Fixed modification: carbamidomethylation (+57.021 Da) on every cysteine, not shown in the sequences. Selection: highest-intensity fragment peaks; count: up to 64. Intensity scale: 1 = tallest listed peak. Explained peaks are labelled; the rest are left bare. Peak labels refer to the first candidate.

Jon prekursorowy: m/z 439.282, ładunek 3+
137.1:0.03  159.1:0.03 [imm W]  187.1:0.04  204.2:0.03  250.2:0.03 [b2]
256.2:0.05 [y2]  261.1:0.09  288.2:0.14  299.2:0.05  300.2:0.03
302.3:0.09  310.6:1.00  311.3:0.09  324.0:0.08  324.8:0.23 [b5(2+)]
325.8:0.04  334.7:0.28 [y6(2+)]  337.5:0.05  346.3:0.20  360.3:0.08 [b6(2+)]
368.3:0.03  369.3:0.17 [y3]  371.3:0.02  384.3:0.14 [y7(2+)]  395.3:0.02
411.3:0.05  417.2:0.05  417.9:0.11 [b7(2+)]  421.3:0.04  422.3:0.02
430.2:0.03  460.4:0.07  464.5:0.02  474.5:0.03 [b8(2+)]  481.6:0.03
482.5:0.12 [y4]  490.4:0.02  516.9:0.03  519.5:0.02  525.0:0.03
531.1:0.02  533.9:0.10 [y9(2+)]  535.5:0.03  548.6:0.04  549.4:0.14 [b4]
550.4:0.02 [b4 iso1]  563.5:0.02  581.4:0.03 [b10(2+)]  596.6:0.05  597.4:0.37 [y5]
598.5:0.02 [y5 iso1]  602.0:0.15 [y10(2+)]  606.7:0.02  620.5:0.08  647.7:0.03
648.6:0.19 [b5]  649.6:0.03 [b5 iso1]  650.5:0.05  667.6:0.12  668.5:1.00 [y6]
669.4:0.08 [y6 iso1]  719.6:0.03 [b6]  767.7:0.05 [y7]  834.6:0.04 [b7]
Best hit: LK[Label:13C(6)15N(2)]WLVADLLTK[Label:13C(6)15N(2)]
Probability: 99%
Modified residues: a heavy SILAC label on K2 and a heavy SILAC label on K11
Monoisotopic mass: 1314.8246 Da
Share of listed intensity explained: 55%
Bond coverage: 9 of 10
Source protein: Protein/nucleic acid deglycase HchA (hchA, A6QEK3)
Residues: 235-245
Precursor neutral mass: 1314.824 Da
Order taken from the database: W3-L4

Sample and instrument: The origin of the sample is Staphylococcus aureus subsp. aureus str. Newman. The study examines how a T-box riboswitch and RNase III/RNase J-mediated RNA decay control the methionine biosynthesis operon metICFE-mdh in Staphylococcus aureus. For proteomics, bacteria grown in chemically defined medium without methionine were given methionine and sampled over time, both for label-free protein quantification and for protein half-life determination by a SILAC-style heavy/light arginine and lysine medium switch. Protein digestion was performed with trypsin. Peptides were fragmented with CID. Fragment masses are of low resolution, good to about 0.5 m/z.